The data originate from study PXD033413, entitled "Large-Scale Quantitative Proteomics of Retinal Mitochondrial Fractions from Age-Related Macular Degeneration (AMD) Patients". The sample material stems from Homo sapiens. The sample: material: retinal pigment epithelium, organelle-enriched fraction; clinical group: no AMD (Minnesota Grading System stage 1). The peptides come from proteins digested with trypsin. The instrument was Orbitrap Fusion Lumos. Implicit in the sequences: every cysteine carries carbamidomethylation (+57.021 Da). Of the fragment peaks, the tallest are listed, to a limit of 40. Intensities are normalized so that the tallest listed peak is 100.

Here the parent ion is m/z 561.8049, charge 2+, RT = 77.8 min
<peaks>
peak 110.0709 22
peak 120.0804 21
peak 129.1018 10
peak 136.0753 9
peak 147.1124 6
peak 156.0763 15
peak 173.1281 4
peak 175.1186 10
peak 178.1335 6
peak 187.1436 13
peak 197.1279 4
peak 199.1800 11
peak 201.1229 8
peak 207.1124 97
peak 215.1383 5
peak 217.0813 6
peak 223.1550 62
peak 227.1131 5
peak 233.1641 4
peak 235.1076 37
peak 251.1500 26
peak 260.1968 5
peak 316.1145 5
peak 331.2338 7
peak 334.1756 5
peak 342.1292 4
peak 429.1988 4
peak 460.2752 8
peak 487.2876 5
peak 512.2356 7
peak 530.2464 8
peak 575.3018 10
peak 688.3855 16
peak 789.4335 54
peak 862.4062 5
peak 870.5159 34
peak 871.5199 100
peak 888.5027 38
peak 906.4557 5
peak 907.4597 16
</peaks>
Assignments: 147.1124 (y(1) +K) | 260.1968 (y(2) +I) | 331.2338 (y(3) +A) | 460.2752 (y(4) +E) | 575.3018 (y(5) +D) | 688.3855 (y(6) +L) | 789.4335 (y(7) +T) | 888.5027 (y(8) +V) | 235.1076 (b(2) +SF) | 334.1756 (b(3) +V) | 129.1018 (y(1)-H2O) | 207.1124 (a(2)) | 173.1281 (int(VT-CO)) | 187.1436 (int(TL-CO)) | 197.1279 (int(TL-H2O)) | 201.1229 (int(VT)) | 215.1383 (int(TL)) | 316.1145 (int(DEA)) | 429.1988 (int(LDEA)) | 120.0804 (immonium F)
Candidate: SFVTLDEAIK (secure, 99%)
Mods: none | Molecular formula: C51H83N11O17 | Calculated mass: 1121.5968 Da | Share of listed intensity explained: 50% | Cleavages seen: 8 of 9 | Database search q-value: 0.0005 | Protein match: V-type proton ATPase subunit D (ATP6V1D, Q9Y5K8) | Protein's organism: Homo sapiens | Neutral mass: 1121.595 Da | Peptide ends: one end was not made by the enzyme